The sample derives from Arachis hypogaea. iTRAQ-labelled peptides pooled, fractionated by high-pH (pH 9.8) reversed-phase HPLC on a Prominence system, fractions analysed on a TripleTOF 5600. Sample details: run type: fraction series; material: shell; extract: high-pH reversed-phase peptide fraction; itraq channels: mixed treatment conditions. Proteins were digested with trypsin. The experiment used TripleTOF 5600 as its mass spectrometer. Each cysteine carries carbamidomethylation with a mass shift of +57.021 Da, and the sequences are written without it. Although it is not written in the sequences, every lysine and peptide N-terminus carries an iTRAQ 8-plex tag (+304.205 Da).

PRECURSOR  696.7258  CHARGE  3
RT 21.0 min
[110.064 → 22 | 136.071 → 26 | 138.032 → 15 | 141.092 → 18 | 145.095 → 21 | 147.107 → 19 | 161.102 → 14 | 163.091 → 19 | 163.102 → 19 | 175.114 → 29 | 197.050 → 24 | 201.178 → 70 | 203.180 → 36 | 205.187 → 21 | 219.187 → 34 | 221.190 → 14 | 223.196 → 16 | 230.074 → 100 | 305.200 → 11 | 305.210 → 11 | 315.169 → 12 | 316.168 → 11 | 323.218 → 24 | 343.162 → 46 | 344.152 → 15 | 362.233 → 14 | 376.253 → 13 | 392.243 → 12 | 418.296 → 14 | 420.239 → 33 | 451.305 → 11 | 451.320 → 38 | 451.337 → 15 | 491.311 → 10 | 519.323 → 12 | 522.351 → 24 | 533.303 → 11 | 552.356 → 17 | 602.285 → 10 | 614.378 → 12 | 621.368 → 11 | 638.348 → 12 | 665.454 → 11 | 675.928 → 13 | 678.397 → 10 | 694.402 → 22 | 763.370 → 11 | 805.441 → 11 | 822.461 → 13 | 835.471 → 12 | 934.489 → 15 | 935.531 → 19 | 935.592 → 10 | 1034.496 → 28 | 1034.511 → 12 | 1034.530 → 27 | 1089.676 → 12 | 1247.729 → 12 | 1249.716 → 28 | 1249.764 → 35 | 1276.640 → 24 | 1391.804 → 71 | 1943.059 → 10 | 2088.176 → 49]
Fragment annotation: y1+ +K 451.320; y3+ +IT 665.454; b1+ +D 420.239; b6+ 1034.511; b8+ +IE 1276.640; a1+ 392.243; a2+ 491.311
Match: DVERDDIEFITK [probable, 90%]
Elemental formula: C78[13C]14H150N22[15N]2O30
Monoisotopic mass: 2087.1360 Da
Explained intensity: 10%
Bonds covered: 5 of 11
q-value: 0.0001
Precursor neutral mass: 2087.156 Da